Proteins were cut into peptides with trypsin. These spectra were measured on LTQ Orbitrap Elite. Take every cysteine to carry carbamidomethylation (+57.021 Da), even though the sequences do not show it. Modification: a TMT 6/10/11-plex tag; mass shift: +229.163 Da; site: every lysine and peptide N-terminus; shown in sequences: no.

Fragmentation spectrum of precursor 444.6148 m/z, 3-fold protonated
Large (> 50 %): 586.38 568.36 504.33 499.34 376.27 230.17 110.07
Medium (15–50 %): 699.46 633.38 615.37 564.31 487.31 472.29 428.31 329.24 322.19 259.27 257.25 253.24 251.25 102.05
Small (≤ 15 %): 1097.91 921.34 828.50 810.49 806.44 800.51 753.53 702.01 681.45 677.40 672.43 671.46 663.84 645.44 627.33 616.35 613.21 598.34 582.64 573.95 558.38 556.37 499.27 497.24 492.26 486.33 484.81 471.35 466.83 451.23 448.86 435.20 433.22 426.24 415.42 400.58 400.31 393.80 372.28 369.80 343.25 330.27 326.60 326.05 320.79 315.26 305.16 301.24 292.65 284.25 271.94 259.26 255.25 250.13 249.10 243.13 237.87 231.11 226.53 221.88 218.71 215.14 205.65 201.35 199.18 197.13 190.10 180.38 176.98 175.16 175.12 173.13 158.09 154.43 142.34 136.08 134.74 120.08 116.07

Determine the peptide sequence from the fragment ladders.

At charge 3+, a precursor m/z of 444.6148 gives a neutral mass of 1330.823 Da.

y ions: C-terminus first, starting mass water plus a proton (19.018):
y1 376.27: +357.25 = K(+229.16)
y2 504.33: +128.06 = Q
y3 633.38: +129.05 = E
The last y ion falls 698.45 short of MH+, which corresponds to a gap, left open

b-ion ladder, read starting at the N-terminus, from a single proton (1.007):
b1 329.24: +328.23 = V with the terminal +229.16
b2 428.31: +99.07 = V
b3 499.34: +71.03 = A
b4 586.38: +87.04 = S
b5 699.46: +113.08 = L/I
b6 828.50: +129.04 = E
MH+ - H2O - last b ion: 485.32 = a gap that fits K(+229.16) + Q (order open)

The peptide comes out as VVASLEQK, calculated mass 1330.823 Da. Note that the steps do not separate L from I.

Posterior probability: 99%
Labelled peaks:
mz,ion
102.05,imm E
215.14,int(LE-CO)
230.17,tag ion
243.13,int(LE)
301.24,a(1)
329.24,b(1)
376.27,y(1)
400.31,a(2)
428.31,b(2)
471.35,a(3)
486.33,y(2)-H2O
487.31,y(2)-NH3
499.34,b(3)
504.33,y(2)
558.38,a(4)
568.36,b(4)-H2O
586.38,b(4)
615.37,y(3)-H2O
616.35,y(3)-NH3
633.38,y(3)
671.46,a(5)
681.45,b(5)-H2O
699.46,b(5)
800.51,a(6)
810.49,b(6)-H2O
828.50,b(6)